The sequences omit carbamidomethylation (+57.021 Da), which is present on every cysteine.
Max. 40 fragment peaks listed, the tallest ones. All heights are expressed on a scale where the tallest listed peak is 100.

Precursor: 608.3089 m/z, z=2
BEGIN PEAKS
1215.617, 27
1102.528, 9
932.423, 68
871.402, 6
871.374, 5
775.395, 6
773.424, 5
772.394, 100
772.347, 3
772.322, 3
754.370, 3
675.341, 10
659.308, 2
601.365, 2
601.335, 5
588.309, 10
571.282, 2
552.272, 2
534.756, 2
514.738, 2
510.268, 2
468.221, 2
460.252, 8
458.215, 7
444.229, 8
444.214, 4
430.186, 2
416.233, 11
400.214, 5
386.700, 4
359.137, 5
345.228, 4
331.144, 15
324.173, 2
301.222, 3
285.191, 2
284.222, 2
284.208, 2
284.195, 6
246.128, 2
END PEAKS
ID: LGLCPSQDAVR [99%]
Modifications: only the fixed ones | Calculated monoisotopic mass: 1214.6078 Da | Share of listed intensity explained: 79% | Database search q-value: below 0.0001 | Organism: Caulobacter vibrioides | Neutral mass: 1214.603 Da
Ion assignments:
BEGIN PEAKS
1215.617, 27 "p"
1102.528, 9 "y10"
932.423, 68 "y8"
871.402, 6 "b8"
871.374, 5 "unknown"
775.395, 6 "unknown"
773.424, 5 "unknown"
772.394, 100 "y7"
772.347, 3 "unknown"
772.322, 3 "unknown"
754.370, 3 "unknown"
675.341, 10 "y6"
659.308, 2 "unknown"
601.365, 2 "unknown"
601.335, 5 "unknown"
588.309, 10 "y5"
571.282, 2 "y5-17"
552.272, 2 "unknown"
534.756, 2 "unknown"
514.738, 2 "y9-17(2+)"
510.268, 2 "unknown"
468.221, 2 "unknown"
460.252, 8 "y4"
458.215, 7 "unknown"
444.229, 8 "b4"
444.214, 4 "unknown"
430.186, 2 "unknown"
416.233, 11 "a4"
400.214, 5 "unknown"
386.700, 4 "y7(2+)"
359.137, 5 "unknown"
345.228, 4 "y3"
331.144, 15 "internal GLC"
324.173, 2 "unknown"
301.222, 3 "unknown"
285.191, 2 "unknown"
284.222, 2 "unknown"
284.208, 2 "unknown"
284.195, 6 "b3"
246.128, 2 "unknown"
END PEAKS

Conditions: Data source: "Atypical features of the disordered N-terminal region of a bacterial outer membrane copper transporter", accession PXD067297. The sample was sourced from Caulobacter vibrioides NA1000. Sample conditions: strain: NA1000; medium: PYE. The proteins had been digested by trypsin. Instrument used: timsTOF Pro.